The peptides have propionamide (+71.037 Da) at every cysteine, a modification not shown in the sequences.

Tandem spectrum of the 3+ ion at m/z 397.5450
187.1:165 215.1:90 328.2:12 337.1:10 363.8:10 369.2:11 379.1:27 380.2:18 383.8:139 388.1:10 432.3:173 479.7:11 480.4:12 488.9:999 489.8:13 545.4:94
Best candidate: TLLPHFGYDK
Confidence in the match: 90%
Calculated mass: 1189.6132 Da
Matched intensity: 93%
Bond coverage: 3 of 9
Ion assignments:
- a(2), 187.1
- b(2), 215.1
- y(6)^2 or b(7)^2, 383.8
- y(7)^2, 432.3
- y(8)^2, 488.9
- y(9)^2, 545.4

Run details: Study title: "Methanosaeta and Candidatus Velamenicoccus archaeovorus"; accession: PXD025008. The sample: run type: fraction series; organism: Methanosaeta and Candidatus Velamenicoccus archaeovorus (enrichment culture); material: cells; medium: methanogenic medium with limonene as carbon source; extract: 10 000 S pellet (10kS cells); fraction: gel slice 10. Protease used: trypsin. MS instrument: LTQ Orbitrap Velos | fragmentation: CID. Fragments were measured at unit resolution, so match them within 0.5 m/z.